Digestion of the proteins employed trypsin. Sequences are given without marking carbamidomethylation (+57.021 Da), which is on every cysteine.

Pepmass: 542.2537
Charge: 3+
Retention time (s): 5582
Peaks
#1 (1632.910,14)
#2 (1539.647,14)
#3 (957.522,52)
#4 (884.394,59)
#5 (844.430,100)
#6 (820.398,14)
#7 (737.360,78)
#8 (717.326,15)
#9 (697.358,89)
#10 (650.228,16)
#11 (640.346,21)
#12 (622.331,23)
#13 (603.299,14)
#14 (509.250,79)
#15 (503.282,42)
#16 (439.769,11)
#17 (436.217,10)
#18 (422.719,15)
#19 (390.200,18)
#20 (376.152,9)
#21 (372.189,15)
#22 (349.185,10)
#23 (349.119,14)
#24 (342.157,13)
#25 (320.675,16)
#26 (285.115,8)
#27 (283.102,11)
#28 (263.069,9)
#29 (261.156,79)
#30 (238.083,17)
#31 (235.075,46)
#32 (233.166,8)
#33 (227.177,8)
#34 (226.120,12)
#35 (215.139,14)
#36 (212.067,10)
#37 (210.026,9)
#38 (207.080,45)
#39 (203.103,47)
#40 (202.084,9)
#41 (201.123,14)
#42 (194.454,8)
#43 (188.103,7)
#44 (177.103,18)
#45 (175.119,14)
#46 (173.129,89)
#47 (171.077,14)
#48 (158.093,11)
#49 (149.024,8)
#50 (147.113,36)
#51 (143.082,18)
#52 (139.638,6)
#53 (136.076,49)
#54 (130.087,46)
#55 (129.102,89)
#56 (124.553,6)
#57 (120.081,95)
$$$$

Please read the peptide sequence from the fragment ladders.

Precursor (3+) at m/z 542.2537: neutral mass 1623.739 Da.

y series from the C-terminal end, starting value H2O + H+ (19.018):
y1 147.113: +128.095 = K
y2 261.156: +114.043 = N
y3 390.200: +129.044 = E
y4 503.282: +113.082 = L/I
y5 640.346: +137.064 = H
y6 697.358: +57.012 = G
y7 844.430: +147.072 = F
y8 957.522: +113.092 = L/I
The whole peptide (MH+) lies 667.22 above the last y ion, matching a gap, left open

The b ladder begins at 1.007 (a proton) and is read from the N-terminus:
b2 235.075: +234.068 = a gap that may be M(+15.99) + S (this step gives no order)
b3 349.119: +114.044 = N

b 349.119 plus y 957.522 differs from the neutral mass plus two protons by 319.11 = a gap, left open

The steps fix [234.068 Da]N[319.11 Da]LFGHLENK, where a mass stands for residues that they leave open. Any L could be I.

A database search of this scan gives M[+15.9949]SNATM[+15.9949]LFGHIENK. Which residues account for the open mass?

- M[+15.9949]S: calculated 234.067, observed 234.068
- ATM[+15.9949]: calculated 319.120, observed 319.11
Peptide mass: 1623.739 Da (calculated).

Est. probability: 99%
Peak annotations: 147.11 [y1 +K], 261.16 [y2 +N], 390.20 [y3 +E], 503.28 [y4 +I], 640.35 [y5 +H], 320.68 [y5 2+], 697.36 [y6 +G], 349.19 [y6 2+], 844.43 [y7 +F], 422.72 [y7 2+], 957.52 [y8 +L], 603.30 [y10 2+ +TM[+15.9949]], 235.08 [b2 +M[+15.9949]S], 349.12 [b3 +N], 129.10 [y1-H2O], 130.09 [y1-NH3], 372.19 [y3-H2O], 622.33 [y5-H2O], 171.08 [b2-CH4SO], 650.23 [b6-H2O], 717.33 [b7-CH4SO], 207.08 [a2], 202.08 [int. SN], 342.16 [int. FGH], 120.08 [Imm-F]